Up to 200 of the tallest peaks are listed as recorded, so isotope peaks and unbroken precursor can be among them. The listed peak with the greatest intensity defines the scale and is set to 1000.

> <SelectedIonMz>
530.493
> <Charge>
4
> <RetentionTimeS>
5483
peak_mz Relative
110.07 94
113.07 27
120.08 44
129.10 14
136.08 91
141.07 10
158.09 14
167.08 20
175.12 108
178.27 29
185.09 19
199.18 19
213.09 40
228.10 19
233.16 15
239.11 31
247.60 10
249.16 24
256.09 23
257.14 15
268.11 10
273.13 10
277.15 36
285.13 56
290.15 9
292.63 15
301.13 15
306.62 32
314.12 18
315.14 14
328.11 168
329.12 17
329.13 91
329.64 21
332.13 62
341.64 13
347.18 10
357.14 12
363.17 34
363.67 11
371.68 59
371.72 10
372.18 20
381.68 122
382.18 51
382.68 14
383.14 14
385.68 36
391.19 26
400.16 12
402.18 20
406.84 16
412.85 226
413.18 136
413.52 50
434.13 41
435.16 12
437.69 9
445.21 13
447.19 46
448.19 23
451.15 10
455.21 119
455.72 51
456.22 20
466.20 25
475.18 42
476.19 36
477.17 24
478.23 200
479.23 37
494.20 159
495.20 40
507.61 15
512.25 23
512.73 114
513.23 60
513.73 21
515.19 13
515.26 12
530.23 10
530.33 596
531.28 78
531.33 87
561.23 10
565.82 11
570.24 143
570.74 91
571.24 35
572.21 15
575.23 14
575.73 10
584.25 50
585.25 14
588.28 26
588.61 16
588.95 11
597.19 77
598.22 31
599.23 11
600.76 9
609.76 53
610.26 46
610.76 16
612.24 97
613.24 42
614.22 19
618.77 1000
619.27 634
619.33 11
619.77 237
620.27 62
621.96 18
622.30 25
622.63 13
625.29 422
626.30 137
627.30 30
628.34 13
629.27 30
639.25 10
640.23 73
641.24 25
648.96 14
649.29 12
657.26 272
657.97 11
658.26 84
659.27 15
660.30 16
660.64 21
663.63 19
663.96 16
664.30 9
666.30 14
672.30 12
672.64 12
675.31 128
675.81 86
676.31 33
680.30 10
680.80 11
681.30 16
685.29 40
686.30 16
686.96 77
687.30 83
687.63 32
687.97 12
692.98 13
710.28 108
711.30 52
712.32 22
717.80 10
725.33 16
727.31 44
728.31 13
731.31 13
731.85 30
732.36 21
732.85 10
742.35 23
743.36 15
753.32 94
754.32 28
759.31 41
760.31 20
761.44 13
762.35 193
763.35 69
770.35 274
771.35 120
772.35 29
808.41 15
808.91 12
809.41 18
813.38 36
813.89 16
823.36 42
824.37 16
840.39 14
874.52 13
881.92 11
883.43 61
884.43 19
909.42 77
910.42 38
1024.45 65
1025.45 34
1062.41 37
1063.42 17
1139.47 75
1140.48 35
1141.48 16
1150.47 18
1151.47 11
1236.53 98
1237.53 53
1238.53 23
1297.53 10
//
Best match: [Delta:H(2)C(2)]-NDTHYLLPDDFHFSTDR
Reliability: 80%
Other candidates: something unlisted (20%)
Precursor neutral mass: 2117.943 Da
Annotated peaks: 175.12 (y1), 290.15 (y2), 391.19 (y3), 478.23 (y4), 625.29 (y5), 762.35 (y6), 381.68 (y6++), 909.42 (y7), 455.21 (y7++), 1024.45 (y8), 512.73 (y8++), 1139.47 (y9), 570.24 (y9++), 1236.53 (y10), 618.77 (y10++), 412.85 (y10+++), 675.31 (y11++), 731.85 (y12++), 813.38 (y13++), 881.92 (y14++), 588.28 (y14+++), 621.96 (y15+++), 660.30 (y16+++), 141.07 (b1), 256.09 (b2), 357.14 (b3), 494.20 (b4), 247.60 (b4++), 657.26 (b5), 329.13 (b5++), 770.35 (b6), 385.68 (b6++), 883.43 (b7), 158.09 (y1-NH3), 561.23 (y9-H2O++), 609.76 (y10-H2O++), 666.30 (y11-H2O++), 477.17 (b4-NH3), 639.25 (b5-H2O), 640.23 (b5-NH3), 753.32 (b6-NH3), 113.07 (a1), 228.10 (a2), 466.20 (a4), 629.27 (a5), 742.35 (a6), 185.09 (internal PD-CO), 213.09 (internal PD), 239.11 (internal TH), 249.16 (internal YL-CO), 257.14 (internal FH-CO), 273.13 (internal HY-CO), 277.15 (internal YL), 285.13 (internal FH), 301.13 (internal HY), 328.11 (internal PDD), 400.16 (internal DFH), 402.18 (internal THY), 475.18 (internal PDDF), 515.19 (internal DDFH), 515.26 (internal THYL), 612.24 (internal PDDFH), 759.31 (internal PDDFHF), 110.07 (imm H), 120.08 (imm F), 136.08 (imm Y), 329.12 (internal PDD isotope), 329.64 (b5++ isotope), 382.18 (y6++ isotope), 382.68 (y6++ 2nd isotope), 413.18 (y10+++ isotope), 413.52 (y10+++ 2nd isotope), 455.72 (y7++ isotope), 456.22 (y7++ 2nd isotope), 479.23 (y4 isotope), 495.20 (b4 isotope), 513.23 (y8++ isotope), 513.73 (y8++ 2nd isotope), 570.74 (y9++ isotope), 571.24 (y9++ 2nd isotope), 588.61 (y14+++ isotope), 588.95 (y14+++ 2nd isotope), 610.26 (y10-H2O++ isotope), 610.76 (y10-H2O++ 2nd isotope), 613.24 (internal PDDFH isotope), 619.27 (y10++ isotope), 619.77 (y10++ 2nd isotope), 620.27 (y10++ 3rd isotope), 622.30 (y15+++ isotope), 622.63 (y15+++ 2nd isotope), 626.30 (y5 isotope), 627.30 (y5 2nd isotope), 641.24 (b5-NH3 isotope), 658.26 (b5 isotope), 659.27 (b5 2nd isotope), 660.64 (y16+++ isotope), 675.81 (y11++ isotope), 676.31 (y11++ 2nd isotope), 732.36 (y12++ isotope), 754.32 (b6-NH3 isotope), 760.31 (internal PDDFHF isotope), 763.35 (y6 isotope), 771.35 (b6 isotope), 813.89 (y13++ isotope), 884.43 (b7 isotope), 910.42 (y7 isotope), 1025.45 (y8 isotope), 1140.48 (y9 isotope), 1141.48 (y9 2nd isotope), 1237.53 (y10 isotope), 1238.53 (y10 2nd isotope)

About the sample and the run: Sample species: Saccharomyces cerevisiae. Crosslinking mass spectrometry of recombinant budding yeast proteins to map how the shugoshin Sgo1 binds the condensin subunit Ycg1. Full-length Sgo1 with the condensin holo-complex, and an Sgo1 fragment (350-590) with a Ycg1-Brn1 subcomplex, were crosslinked with BS3 or EDC and the crosslinked bands were digested and analysed. Sample details: material: recombinant Sgo1 (350-590) with Ycg1 (6-932, delta 499-555)-Brn1 (384-529); treatment: BS3 crosslinking; extract: gel band, trypsin digest. The peptides result from digestion with trypsin. What were the spectra measured on? Orbitrap Fusion Lumos.